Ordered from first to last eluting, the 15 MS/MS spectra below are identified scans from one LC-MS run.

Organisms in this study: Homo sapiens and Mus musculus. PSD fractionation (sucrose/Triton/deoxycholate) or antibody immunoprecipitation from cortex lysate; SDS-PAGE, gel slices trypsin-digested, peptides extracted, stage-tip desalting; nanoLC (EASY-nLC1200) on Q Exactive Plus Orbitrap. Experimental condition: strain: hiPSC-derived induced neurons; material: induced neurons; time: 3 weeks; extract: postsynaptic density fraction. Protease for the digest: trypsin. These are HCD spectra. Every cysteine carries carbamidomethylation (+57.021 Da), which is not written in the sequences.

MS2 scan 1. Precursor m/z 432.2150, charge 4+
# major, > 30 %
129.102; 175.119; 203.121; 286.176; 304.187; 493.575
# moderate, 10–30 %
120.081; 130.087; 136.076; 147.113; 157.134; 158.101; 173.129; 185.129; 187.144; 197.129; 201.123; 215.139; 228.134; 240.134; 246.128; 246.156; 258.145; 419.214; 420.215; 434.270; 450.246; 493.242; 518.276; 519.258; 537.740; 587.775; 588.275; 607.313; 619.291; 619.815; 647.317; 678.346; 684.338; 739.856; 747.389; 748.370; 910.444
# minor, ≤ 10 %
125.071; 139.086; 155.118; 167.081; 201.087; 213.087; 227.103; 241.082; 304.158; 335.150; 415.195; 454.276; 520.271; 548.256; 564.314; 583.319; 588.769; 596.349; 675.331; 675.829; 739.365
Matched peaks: y1 +K 147.113, b4 519.258, b6 +AG 647.317, b7 +T 748.370, b13^2 739.856, y1-H2O 129.102, y1-NH3 130.087, y4-H2O^2 228.134, b2-NH3 240.134, imm F 120.081, imm Y 136.076
First choice: KQFDAGTVNYEQPTK - highly likely
PTMs: none | Calculated monoisotopic mass: 1724.8370 Da

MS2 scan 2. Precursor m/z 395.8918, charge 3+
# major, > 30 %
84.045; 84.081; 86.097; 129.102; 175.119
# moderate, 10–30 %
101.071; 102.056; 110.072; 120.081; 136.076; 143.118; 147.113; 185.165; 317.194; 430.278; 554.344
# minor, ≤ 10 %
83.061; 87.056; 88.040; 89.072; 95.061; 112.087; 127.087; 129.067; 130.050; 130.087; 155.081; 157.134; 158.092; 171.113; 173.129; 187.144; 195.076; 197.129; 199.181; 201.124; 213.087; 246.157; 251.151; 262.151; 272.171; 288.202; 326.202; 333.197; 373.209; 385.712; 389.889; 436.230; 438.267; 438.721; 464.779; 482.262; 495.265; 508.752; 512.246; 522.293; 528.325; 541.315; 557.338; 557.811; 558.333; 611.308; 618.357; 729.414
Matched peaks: y1 +R 175.119, y2 +A 246.157, y3 +A 317.194, y4 +L 430.278, y5 +Q 558.333, y8^2 +KLE 464.779, y1-NH3 158.092, y5-NH3 541.315, b4-NH3 482.262, b5-NH3 611.308, a1 101.071, parent-H2O^3 389.889, imm E-H2O 84.045, imm K-NH3 84.081, imm L/I 86.097, imm E 102.056, imm R-NH3 112.087
First choice: QEKLEQLAAR - almost certain
PTMs: none | Calculated monoisotopic mass: 1184.6513 Da

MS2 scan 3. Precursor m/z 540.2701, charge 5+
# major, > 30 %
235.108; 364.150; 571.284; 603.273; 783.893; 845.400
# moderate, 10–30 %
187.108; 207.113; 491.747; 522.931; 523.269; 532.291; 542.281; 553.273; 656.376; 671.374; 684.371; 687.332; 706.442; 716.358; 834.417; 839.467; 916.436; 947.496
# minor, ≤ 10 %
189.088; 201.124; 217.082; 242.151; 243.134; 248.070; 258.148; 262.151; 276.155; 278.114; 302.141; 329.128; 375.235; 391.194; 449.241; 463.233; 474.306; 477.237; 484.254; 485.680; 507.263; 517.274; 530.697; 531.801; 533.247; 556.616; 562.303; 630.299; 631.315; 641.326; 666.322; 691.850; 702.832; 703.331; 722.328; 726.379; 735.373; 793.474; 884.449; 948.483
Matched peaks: y2 +EK 276.155, y7 687.332, y12^2 641.326, y13^2 +T 691.850, y14^2 +S 735.373, y15^2 +P 783.893, y15^3 522.931, y16^2 +T 834.417, y16^3 556.616, b4 484.254, b5 +S 571.284, b6 +I 684.371, y2-H2O 258.148, y9-NH3 884.449, b5-H2O 553.273, a6 656.376, int PSTHDK 666.322, y15^3 M+1 523.269
First choice: TRPESICSVTPSTHDKTLGPGAEEK - almost certain
PTMs: only the fixed ones | Calculated monoisotopic mass: 2696.3076 Da

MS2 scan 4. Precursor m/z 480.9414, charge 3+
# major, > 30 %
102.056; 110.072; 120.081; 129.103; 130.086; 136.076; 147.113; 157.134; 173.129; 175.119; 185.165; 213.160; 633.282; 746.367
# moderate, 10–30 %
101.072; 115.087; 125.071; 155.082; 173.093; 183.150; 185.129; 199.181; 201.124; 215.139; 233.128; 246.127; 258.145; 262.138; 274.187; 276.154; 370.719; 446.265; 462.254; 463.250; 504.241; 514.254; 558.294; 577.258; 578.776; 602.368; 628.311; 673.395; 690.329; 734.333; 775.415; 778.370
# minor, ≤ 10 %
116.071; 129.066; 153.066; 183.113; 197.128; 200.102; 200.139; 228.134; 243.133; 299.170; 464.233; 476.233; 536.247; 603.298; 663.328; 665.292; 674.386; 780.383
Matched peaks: y1 +K 147.113, y2 +D 262.138, y4 +AI 446.265, y6 +NI 673.395, b2 +KE 258.145, b5 +KGD 558.294, y1-H2O 129.103, y1-NH3 130.086, imm E 102.056
First choice: KEKGDPLNIAIDK - highly likely
PTMs: none | Calculated monoisotopic mass: 1439.7984 Da

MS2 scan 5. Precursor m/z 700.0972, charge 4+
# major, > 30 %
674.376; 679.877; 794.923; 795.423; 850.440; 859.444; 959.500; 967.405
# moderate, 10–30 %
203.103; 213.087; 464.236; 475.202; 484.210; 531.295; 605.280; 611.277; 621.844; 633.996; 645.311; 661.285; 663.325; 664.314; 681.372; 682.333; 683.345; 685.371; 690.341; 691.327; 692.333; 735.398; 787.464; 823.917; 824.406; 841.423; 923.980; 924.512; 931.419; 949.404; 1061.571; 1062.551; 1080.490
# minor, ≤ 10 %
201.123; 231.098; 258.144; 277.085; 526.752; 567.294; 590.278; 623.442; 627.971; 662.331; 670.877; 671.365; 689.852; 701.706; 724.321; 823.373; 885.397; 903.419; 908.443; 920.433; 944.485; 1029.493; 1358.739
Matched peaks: y4 464.236, y6 +PL 674.376, y7 +L 787.464, y8 +H 924.512, y9 +H 1061.571, y9^2 531.295, y12 +PTV 1358.739, y12^2 679.877, y14^2 +TE 794.923, y15^2 +E 859.444, y17^2 +GI 944.485, b2 +M[Oxidation]E 277.085, b9 967.405, b9^2 484.210, b10 +I 1080.490, b11^2 +E 605.280, b23^3 841.423, y2-H2O 258.144, y12-H2O^2 670.877, y12-NH3^2 671.365, y13-H2O^2 735.398, y15-H2O^2 850.440, b2-CH4SO 213.087, b9-H2O 949.404, b9-H2O^2 475.202, int TV 201.123, int ET-CO 203.103, int ET 231.098, y14^2 M+1 795.423
First choice: M[Oxidation]ETKTESSGIETEPTVHHLPLSTEK - almost certain
PTMs: oxidation on M1 | Calculated monoisotopic mass: 2796.3488 Da

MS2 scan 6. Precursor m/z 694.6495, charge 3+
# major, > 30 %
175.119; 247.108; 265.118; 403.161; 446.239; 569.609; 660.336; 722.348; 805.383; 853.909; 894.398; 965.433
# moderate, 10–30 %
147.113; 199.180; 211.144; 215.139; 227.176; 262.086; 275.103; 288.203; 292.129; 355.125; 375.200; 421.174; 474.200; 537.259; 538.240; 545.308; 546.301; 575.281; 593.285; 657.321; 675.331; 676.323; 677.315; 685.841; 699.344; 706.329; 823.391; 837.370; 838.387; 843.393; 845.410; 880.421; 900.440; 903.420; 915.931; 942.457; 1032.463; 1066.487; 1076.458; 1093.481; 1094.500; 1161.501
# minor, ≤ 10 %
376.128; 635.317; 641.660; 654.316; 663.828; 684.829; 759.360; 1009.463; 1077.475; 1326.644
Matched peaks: y1 +R 175.119, y6 546.301, y7 +C 706.329, y8 +H 843.393, y9 +V 942.457, y12^2 +PMV 635.317, y13 +G 1326.644, y13^2 663.828, y14^2 +A 699.344, y16^2 +PD 805.383, y17^2 +P 853.909, y17^3 569.609, b2 +TC 262.086, b3 +N 376.128
First choice: TCNPPDAGPMVVHCSAGVGR - almost certain
PTMs: only the fixed ones | Calculated monoisotopic mass: 2080.9241 Da
Looks chimeric with: EYQAGDFEAAER (2+), giving y3 375.200, b3 421.174, y4 446.239, y5 575.281, y6 722.348, y7 837.370, y8 894.398, y9 965.433

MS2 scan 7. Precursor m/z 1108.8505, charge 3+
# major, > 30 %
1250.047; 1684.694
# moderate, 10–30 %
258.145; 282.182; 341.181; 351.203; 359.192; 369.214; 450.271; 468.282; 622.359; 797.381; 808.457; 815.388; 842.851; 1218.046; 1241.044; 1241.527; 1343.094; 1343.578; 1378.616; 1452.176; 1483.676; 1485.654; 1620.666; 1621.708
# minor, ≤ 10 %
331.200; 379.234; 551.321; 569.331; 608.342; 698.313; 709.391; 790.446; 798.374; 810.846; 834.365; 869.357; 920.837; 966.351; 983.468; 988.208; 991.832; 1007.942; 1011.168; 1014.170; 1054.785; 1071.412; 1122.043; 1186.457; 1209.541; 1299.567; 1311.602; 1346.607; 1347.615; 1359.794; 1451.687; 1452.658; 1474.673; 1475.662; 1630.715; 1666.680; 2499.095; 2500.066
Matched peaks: y7 869.357, y9 +SD 1071.412, y10 +D 1186.457, y15 1684.694, y15^2 842.851, y24 2499.095, y24^2 1250.047, y25^2 +V 1299.567, y26^2 +S 1343.094, y27^2 +A 1378.616, y29^2 +PI 1483.676, b3 +TVG 258.145, b4 +T 359.192, b6 +PI 569.331, y15-H2O 1666.680, y15-CH4SO^2 810.846, y24-CH4SO^2 1218.046, y24-H2O^2 1241.044, y24-NH3^2 1241.527, y27-CH4SO^2 1346.607, y29-H2O^2 1474.673, b4-H2O 341.181, b6-H2O 551.321, b7-H2O 622.359, b8-H2O 709.391, b9-H2O 808.457, b30-H2O^2 1451.687, b30-NH3^2 1452.176, a4 331.200, int PIA 282.182, int GTPI 369.214, int PIASV 468.282
First choice: TVGTPIASVPGSTNTGTVPGSEKDSDSM[Oxidation]ETEEK - highly likely
PTMs: oxidation on M28 | Calculated monoisotopic mass: 3323.5199 Da

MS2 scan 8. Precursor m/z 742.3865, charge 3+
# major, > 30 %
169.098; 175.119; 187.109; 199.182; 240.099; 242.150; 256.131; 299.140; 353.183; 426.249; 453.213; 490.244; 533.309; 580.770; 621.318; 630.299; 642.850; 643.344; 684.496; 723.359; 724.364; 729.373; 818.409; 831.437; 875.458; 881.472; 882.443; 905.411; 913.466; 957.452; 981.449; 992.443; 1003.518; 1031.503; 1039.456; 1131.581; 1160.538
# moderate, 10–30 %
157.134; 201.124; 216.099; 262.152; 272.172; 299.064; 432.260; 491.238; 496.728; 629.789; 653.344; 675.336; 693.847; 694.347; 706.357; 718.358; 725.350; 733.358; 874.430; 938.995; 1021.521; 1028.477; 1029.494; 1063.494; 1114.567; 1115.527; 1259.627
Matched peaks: y1 +R 175.119, y4 +PM[Oxidation]A 490.244, y6 +KD 733.358, y10 1031.503, y15^2 693.847, y16^2 +A 729.373, y20^2 913.466, b3 +LAG 242.150, y4-CH4SO 426.249, y9-NH3 957.452, y20-CH4SO^2 881.472, a2 157.134, y15^2 M+1 694.347
First choice: LAGASPATVAAAAAAGSGPKDPM[Oxidation]AR - highly likely
PTMs: oxidation on M23 | Calculated monoisotopic mass: 2224.1270 Da

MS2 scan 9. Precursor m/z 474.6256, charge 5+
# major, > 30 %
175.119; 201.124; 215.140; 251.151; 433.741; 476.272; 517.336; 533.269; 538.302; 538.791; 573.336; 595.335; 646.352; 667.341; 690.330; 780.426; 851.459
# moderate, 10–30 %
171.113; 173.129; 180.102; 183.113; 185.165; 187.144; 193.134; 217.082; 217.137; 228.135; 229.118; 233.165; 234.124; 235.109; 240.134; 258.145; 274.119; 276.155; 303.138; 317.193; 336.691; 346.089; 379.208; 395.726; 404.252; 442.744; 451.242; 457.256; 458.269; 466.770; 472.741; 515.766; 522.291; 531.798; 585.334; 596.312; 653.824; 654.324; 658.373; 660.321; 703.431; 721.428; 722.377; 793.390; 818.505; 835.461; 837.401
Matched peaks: y2 +EK 276.155, y3 +K 404.252, y4 +I 517.336, y6^2 +SW 395.726, b2 +LH 251.151, b3 +Q 379.208, b7^2 472.741, y2-H2O 258.145, y7-H2O^2 451.242, y8-H2O^2 515.766
First choice: LHQFFRDM[Oxidation]DDEESWIKEK - highly likely
PTMs: oxidation on M8 | Calculated monoisotopic mass: 2368.0794 Da

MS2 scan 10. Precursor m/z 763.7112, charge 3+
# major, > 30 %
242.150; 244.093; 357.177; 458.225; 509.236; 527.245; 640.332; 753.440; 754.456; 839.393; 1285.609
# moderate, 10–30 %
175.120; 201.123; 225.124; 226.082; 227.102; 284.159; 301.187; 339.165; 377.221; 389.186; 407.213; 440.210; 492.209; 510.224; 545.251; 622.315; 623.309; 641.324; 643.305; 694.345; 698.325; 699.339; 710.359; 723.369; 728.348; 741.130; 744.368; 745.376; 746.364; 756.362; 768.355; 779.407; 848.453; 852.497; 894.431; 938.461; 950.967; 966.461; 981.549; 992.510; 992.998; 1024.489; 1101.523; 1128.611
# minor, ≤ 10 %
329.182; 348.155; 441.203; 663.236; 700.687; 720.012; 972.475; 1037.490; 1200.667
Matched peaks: y3 +PGK 301.187, y7 753.440, y7^2 377.221, y8 +V 852.497, y9 +E 981.549, y10 +F 1128.611, y14^2 779.407, y16^2 +DD 894.431, y17^2 +L 950.967, y18^2 +M[Oxidation] 1024.489, b2 +IQ 242.150, b3 +M[Oxidation] 389.186, y3-NH3 284.159, b2-NH3 225.124, int EAF 348.155
First choice: IQM[Oxidation]LDDTQEAFEVPQRAPGK - highly likely
PTMs: oxidation on M3 | Calculated monoisotopic mass: 2288.1107 Da

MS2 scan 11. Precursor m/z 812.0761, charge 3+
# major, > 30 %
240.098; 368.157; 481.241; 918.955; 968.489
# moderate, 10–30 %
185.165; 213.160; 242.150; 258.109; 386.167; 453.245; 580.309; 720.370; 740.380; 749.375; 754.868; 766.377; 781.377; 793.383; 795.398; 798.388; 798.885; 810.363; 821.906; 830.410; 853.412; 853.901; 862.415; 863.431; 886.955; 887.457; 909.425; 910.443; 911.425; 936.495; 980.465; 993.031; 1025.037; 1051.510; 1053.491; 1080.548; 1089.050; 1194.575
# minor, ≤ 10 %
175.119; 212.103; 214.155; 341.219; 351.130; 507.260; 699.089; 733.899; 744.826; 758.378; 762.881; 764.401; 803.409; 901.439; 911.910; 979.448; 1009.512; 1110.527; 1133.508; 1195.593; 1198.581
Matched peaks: y4 507.260, y8 979.448, y10 +SK 1194.575, y14^2 754.868, y15^2 +S 798.388, y16^2 +Q 862.415, y17^2 +I 918.955, y18^2 +V 968.489, y19^2 +I 1025.037, y20^2 +Q 1089.050, b2 +EQ 258.109, b3 +Q 386.167, y16-CH4SO^2 830.410, y16-H2O^2 853.412, y16-NH3^2 853.901, y17-CH4SO^2 886.955, y17-NH3^2 910.443, y18-CH4SO^2 936.495, y19-CH4SO^2 993.031, y20-NH3^2 1080.548, b2-H2O 240.098, b3-H2O 368.157, b4-H2O 481.241, b5-H2O 580.309, int IV-CO 185.165, int IV 213.160, int QI-CO 214.155, int QI 242.150, int QIV 341.219, y15^2 M+1 798.885, y17-CH4SO^2 M+1 887.457
First choice: EQQIVIQSSGGLSKDDIENM[Oxidation]VK - almost certain
PTMs: oxidation on M20 | Calculated monoisotopic mass: 2433.2057 Da

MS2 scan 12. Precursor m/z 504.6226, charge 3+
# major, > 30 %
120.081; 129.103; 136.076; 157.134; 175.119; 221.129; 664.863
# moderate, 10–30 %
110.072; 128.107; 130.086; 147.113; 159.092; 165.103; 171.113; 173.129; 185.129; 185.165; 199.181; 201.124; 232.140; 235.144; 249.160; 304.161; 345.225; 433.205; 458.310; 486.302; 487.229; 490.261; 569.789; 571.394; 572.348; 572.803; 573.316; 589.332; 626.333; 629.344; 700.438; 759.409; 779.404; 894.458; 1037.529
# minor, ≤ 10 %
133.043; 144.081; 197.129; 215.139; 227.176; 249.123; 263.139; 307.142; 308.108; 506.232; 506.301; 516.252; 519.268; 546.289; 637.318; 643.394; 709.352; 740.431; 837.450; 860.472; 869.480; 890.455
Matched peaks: y1 +R 175.119, y2 +G 232.140, y3 +L 345.225, y4 +I 458.310, y5 +N 572.348, y6 +A 643.394, b6 740.431, b7 +E 869.480, b9-NH3 1037.529, b9-NH3^2 519.268
First choice: LRLVEEEANILGR - highly likely
PTMs: none | Calculated monoisotopic mass: 1510.8467 Da

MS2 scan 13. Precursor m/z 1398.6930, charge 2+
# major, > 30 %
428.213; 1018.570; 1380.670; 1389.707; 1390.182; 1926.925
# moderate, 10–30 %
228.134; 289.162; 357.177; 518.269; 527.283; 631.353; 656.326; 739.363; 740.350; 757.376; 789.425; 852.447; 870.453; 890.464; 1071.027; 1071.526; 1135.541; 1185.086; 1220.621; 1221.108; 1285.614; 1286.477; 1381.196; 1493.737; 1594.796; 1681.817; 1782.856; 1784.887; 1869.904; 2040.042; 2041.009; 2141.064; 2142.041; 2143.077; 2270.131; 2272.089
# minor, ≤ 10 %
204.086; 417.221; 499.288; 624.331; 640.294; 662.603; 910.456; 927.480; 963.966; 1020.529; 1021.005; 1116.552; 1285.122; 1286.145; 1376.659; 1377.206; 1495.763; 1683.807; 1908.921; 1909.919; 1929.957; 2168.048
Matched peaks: y2 +NR 289.162, y3 +Q 417.221, y4 +T 518.269, y5 +L 631.353, y7 +GT 789.425, y8 +T 890.464, y9 +K 1018.570, y11 +SD 1220.621, y12 +C 1380.670, y13 +I 1493.737, y14 +T 1594.796, y15 +S 1681.817, y16 +T 1782.856, y17 +S 1869.904, y18 +G 1926.925, y18^2 963.966, y20 +TL 2141.064, y20^2 1071.027, y21^2 +E 1135.541, y22^2 +V 1185.086, y24^2 +EA 1285.122, b2 +NL 228.134, b3 +E 357.177, b4 +A 428.213, b5 +V 527.283, b6 +E 656.326, b7 +T 757.376, b8 +L 870.453, b9 +G 927.480, y10-NH3 1116.552, y18-H2O 1908.921, y18-NH3 1909.919, b7-H2O 739.363, b7-NH3 740.350, b8-H2O 852.447, b9-NH3 910.456, b13-H2O 1285.614, a5 499.288, parent-NH3^2 1390.182, y20^2 M+1 1071.526
First choice: NLEAVETLGSTSTICSDKTGTLTQNR - almost certain
PTMs: only the fixed ones | Calculated monoisotopic mass: 2795.3607 Da

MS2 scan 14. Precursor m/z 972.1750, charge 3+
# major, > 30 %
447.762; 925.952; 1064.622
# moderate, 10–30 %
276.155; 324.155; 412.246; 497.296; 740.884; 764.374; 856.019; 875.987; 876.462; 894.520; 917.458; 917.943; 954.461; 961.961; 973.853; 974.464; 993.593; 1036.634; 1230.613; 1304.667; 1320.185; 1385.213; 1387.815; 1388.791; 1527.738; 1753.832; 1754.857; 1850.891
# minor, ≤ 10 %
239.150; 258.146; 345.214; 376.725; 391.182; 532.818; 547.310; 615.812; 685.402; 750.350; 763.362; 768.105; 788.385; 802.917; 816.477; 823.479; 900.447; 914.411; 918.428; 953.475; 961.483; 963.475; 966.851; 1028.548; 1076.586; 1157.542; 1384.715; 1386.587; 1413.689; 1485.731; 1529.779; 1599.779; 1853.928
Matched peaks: y2 +EK 276.155, y3 +D 391.182, y6 +VSW 763.362, y10 1230.613, y10^2 615.812, y13 +PAE 1527.738, y13^2 764.374, y15 +PE 1753.832, y16 +P 1850.891, y16^2 925.952, b8^2 376.725, b9 +A 823.479, b9^2 412.246, b10 +A 894.520, b10^2 447.762, b11 +V 993.593, b11^2 497.296, b12 +A 1064.622, b12^2 532.818, b22^2 1076.586, b26^2 1320.185, b27^2 +E 1384.715, y2-H2O 258.146, b2-NH3 239.150, a12 1036.634, int PPE 324.155, b27^2 M+1 1385.213
First choice: VRPGSALAAAVAPPEPAEPVRDVSWDEK - highly likely
PTMs: none | Calculated monoisotopic mass: 2913.4985 Da

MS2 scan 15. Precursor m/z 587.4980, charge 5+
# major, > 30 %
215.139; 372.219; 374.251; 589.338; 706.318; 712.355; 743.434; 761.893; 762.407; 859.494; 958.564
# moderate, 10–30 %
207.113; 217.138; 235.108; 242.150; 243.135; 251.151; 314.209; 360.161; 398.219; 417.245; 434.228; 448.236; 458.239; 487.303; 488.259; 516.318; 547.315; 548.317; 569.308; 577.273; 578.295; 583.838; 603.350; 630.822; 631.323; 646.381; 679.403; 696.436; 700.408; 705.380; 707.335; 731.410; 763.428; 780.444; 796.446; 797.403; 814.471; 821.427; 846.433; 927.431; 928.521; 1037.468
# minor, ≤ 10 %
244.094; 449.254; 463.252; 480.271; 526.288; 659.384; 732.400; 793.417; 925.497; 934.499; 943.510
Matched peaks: y5 659.384, y6 +H 796.446, y9^2 +SVL 548.317, y10^2 +A 583.838, y12^2 +NE 705.380, b2 +FS 235.108, b9 1037.468, b12^2 +LTC 706.318, a2 207.113
First choice: FSKVEDMAELTCLNEASVLHNLKER - highly likely
PTMs: only the fixed ones | Calculated monoisotopic mass: 2932.4423 Da
Looks chimeric with: IHFPLATYAPVISAEK (3+), giving b2 251.151, b3 398.219, y4 434.228, y6 646.381, y7 743.434, b7 780.444, y8 814.471, b8 943.510